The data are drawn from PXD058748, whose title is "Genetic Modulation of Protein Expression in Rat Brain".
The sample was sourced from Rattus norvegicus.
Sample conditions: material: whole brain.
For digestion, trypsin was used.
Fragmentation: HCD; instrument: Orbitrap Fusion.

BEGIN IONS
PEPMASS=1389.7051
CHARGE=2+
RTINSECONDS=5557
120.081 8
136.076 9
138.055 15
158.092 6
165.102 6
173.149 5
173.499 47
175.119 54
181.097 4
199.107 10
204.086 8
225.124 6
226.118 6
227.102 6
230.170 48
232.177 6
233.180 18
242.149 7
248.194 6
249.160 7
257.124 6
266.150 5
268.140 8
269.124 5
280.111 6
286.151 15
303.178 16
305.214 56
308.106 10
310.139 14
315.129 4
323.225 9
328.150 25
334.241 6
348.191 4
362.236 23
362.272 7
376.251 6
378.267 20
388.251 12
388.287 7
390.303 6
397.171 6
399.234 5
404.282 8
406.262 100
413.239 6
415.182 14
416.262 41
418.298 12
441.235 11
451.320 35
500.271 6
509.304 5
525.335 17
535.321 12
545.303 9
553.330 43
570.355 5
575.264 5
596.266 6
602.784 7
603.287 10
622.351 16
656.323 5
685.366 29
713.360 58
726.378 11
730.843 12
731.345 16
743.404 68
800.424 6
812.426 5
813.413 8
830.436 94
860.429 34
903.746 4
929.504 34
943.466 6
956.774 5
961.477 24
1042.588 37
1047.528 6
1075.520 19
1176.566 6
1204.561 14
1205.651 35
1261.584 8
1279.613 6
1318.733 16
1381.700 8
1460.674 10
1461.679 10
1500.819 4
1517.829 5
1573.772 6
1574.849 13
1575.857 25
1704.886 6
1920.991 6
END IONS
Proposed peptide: [TMTpro]-TFC[Carbamidomethyl]FTNEGQALYLVSPTEIQR (very strong)
PTMs: a TMTpro tag on the N-terminus and carbamidomethylation on C3 | Formula: C118[13C]7H193N29[15N]2O38S | Calculated mass: 2777.4019 Da | Bonds covered: 18 of 20 | Taxon: Rattus norvegicus | Stretches of unproven order: Q9-A10, P16-T17
Annotated peaks: 406.262 b(1), 830.436 y(7), 743.404 y(6), 713.360 b(3), 305.214 whole tag, 175.119 y(1), 553.330 b(2), 416.262 y(3), 1042.588 y(9), 1205.651 y(10), 929.504 y(8), 860.429 b(4), 685.366 a(3), 328.150 int PTE, 961.477 b(5), 378.267 a(1), 1075.520 b(6), 525.335 a(2), 303.178 y(2), 1318.733 y(11), 286.151 y(2)-NH3, 415.182 int SPTE, 1204.561 b(7), 310.139 int PTE-H2O, 1574.849 y(14), 535.321 b(2)-H2O, 726.378 y(6)-NH3, 441.235 int PTEI, 1461.679 b(10) 13C, 1460.674 b(10), 199.107 int PT, 308.106 int FC[Carbamidomethyl], 545.303 y(4), 136.076 Imm-Y, 120.081 Imm-F, 813.413 y(7)-NH3, 1261.584 b(8), 242.149 int IQ, 943.466 b(5)-H2O, 158.092 y(1)-NH3, 1573.772 b(11), 1176.566 a(7), 1047.528 a(6), 280.111 int FC[Carbamidomethyl]-CO, 257.124 int GQA, 1517.829 y(13), 812.426 y(7)-H2O, 399.234 y(3)-NH3, 348.191 int ALY, 181.097 int PT-H2O, 315.129 int EGQ